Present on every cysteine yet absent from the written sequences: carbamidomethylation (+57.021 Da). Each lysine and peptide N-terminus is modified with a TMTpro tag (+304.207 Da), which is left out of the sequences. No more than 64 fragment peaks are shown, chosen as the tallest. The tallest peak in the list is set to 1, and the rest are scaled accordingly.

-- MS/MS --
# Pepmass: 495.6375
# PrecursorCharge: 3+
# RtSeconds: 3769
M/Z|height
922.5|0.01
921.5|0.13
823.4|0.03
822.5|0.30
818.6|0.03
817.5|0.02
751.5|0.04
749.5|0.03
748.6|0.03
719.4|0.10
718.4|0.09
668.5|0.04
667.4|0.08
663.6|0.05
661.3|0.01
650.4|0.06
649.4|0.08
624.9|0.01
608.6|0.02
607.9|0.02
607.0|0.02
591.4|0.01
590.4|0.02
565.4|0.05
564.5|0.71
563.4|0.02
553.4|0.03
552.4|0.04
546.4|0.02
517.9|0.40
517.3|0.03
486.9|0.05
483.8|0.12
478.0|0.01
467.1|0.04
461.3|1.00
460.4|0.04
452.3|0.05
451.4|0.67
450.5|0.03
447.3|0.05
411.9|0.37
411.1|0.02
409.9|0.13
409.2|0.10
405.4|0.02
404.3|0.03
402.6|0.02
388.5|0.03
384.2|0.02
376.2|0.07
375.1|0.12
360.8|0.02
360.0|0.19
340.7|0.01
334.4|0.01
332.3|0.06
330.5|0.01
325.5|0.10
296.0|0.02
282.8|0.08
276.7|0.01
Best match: M[+15.9949]LDAAVIK (prob. 0.99)
Theoretical neutral mass: 1483.8929 Da
Precursor error: -1.5 ppm
Intensity explained: 41%
Backbone bonds with an ion: 4 of 7
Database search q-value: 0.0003
Taxon: Homo sapiens
Stretches of unproven order: M1-A4
Interpreted peaks:
y2^2: 282.8
y3^2: 332.3
b5^2: 411.9
y1: 451.4
y2: 564.5
y3: 663.6
b4: 751.5
b5: 822.5
b5+i: 823.4
b6: 921.5
b6+i: 922.5

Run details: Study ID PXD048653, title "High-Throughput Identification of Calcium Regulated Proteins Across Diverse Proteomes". Sample organism: Homo sapiens. Sample details: strain: HEK293T; material: cell lysate, soluble fraction after heating; treatment: thermal gradient 42-62 °C (PISA); fraction: 2. Protease: trypsin. Run on Orbitrap Eclipse, fragmented with CID. Fragment m/z values are accurate only to about 0.5.